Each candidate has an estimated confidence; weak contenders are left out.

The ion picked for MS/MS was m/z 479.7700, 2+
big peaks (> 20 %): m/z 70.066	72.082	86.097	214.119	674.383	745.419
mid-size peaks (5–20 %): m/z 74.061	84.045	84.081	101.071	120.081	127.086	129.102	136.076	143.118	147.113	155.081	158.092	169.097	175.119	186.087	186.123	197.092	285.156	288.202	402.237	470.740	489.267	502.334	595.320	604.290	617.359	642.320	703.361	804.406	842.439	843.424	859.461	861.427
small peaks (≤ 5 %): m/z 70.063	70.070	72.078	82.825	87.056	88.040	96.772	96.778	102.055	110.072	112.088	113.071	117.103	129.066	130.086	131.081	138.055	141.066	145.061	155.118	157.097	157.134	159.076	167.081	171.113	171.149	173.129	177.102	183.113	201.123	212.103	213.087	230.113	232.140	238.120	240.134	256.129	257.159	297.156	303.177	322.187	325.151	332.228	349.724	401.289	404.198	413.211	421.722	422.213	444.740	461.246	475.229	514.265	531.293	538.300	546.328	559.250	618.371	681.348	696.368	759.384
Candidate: VNAGDTLLR 99%
Chemical formula: C40H71N13O14
Precursor error: +1.1 ppm
Measured neutral mass: 957.525 Da
Order not shown by the fragments: none
Fragment annotation: 175.12 -> y1, 288.20 -> y2, 401.29 -> y3, 502.33 -> y4, 617.36 -> y5, 674.38 -> y6, 745.42 -> y7, 859.46 -> y8, 214.12 -> b2, 285.16 -> b3, 158.09 -> y1-NH3, 842.44 -> y8-NH3, 421.72 -> y8-NH3++, 197.09 -> b2-NH3, 325.15 -> b4-NH3, 186.12 -> a2, 257.16 -> a3, 101.07 -> internal AG-CO, 129.07 -> internal AG, 186.09 -> internal NA, 72.08 -> imm V, 74.06 -> imm T, 86.10 -> imm L/I, 87.06 -> imm N, 88.04 -> imm D, 112.09 -> imm R-NH3

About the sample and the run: Recorded for this sample: organism: Synechococcus; treatment: cyanophage infection. Protease for the digest: trypsin. Fragmentation: HCD; instrument: Q Exactive.